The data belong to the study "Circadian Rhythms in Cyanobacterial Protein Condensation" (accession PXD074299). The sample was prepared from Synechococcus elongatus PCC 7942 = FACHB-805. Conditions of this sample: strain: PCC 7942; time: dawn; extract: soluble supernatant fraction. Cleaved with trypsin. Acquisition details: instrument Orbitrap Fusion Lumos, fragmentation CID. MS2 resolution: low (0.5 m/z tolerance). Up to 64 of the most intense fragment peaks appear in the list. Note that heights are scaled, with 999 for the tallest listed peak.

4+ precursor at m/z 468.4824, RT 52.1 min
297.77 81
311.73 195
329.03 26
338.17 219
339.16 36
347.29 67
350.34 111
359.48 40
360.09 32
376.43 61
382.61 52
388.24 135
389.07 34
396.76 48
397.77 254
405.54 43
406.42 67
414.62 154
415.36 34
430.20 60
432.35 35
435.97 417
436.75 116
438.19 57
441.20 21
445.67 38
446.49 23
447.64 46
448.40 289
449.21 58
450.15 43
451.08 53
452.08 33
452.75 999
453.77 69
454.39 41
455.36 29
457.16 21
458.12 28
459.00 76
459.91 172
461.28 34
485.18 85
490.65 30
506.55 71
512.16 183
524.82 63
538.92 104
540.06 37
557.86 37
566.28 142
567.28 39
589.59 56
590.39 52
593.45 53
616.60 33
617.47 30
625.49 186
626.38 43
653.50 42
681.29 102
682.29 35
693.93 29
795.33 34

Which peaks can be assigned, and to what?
[(435.97, "b10 3+"), (397.77, "b9 3+"), (338.17, "y2"), (311.73, "b4 2+ or y7 3+"), (625.49, "y10 2+"), (512.16, "b12 3+"), (566.28, "y4"), (388.24, "b2"), (538.92, "b8 2+"), (681.29, "y5"), (485.18, "b3"), (567.28, "y4 13C"), (682.29, "y5 13C"), (795.33, "y6"), (389.07, "b2 13C")]

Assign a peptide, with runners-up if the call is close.
[TMT6plex]-SAPHAVM[Oxidation]HNDVEYR (confident)

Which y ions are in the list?
y2, y4, y5, y6 and y10.

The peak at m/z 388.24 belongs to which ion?
The peak at m/z 388.24 comes from b2, that is, the first 2 residues (SA), charge 1+.

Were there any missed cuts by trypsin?
None.

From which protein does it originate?
Xaa-Pro aminopeptidase (Synpcc7942_0075, Q31S62), residues 28 to 41.